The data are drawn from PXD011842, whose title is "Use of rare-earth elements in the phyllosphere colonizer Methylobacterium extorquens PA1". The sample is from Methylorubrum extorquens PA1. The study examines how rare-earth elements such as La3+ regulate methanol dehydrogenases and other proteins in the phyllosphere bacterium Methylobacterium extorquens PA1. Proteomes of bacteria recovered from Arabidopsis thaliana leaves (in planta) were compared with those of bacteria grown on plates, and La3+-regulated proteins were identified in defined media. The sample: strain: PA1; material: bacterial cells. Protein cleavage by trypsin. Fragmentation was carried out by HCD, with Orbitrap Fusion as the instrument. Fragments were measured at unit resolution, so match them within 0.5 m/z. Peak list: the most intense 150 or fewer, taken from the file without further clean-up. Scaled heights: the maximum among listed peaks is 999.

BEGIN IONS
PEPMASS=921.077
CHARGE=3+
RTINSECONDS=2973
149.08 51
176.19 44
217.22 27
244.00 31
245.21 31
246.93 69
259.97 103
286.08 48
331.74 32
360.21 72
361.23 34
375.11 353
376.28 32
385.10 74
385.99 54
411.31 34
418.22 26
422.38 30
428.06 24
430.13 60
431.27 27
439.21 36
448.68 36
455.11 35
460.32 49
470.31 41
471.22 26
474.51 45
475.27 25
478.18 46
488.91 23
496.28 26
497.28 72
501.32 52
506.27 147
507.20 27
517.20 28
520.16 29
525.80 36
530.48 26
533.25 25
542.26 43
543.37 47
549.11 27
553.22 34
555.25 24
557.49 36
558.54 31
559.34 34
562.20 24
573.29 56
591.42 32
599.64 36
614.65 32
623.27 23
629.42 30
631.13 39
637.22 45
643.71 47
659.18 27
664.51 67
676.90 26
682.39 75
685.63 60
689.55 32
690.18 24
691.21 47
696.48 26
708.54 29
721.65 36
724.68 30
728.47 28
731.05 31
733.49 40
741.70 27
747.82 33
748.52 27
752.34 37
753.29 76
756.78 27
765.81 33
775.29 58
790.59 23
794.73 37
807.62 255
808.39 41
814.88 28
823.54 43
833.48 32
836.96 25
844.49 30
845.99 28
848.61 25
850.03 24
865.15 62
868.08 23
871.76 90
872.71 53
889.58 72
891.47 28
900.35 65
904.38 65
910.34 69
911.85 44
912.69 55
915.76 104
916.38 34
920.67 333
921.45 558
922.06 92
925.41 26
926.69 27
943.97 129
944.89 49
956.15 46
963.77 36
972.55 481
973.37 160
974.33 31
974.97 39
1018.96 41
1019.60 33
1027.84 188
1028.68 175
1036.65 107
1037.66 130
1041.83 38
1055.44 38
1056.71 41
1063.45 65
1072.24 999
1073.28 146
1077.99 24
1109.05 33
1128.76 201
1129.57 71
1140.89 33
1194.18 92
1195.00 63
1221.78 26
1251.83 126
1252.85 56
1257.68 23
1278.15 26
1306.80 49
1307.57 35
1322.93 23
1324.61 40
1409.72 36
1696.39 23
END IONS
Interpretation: MQDMIAQGGTDGESAETGPDLDRGPGR (prob. 99%)
Chemical formula: C109H177N35O45S2
Matched intensity: 35%
Bond coverage: 10 of 26
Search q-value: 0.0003
Organism: Methylorubrum extorquens
Residues the ladder does not order: M1-Q2, T10-D11, G12-D22, R23-R27
Ion assignments:
259.97 → b2
375.11 → b3
376.28 → b3 iso1
506.27 → b4
507.20 → b4 iso1
542.26 → y5
690.18 → b6
807.62 → y16++
871.76 → y26-H2O+++ or y26-NH3+++
915.76 → y18++
943.97 → y19++
972.55 → y20++
1027.84 → y21-H2O++ or y21-NH3++
1036.65 → y21++
1072.24 → y22++
1128.76 → y23++
1194.18 → y24++
1251.83 → y25++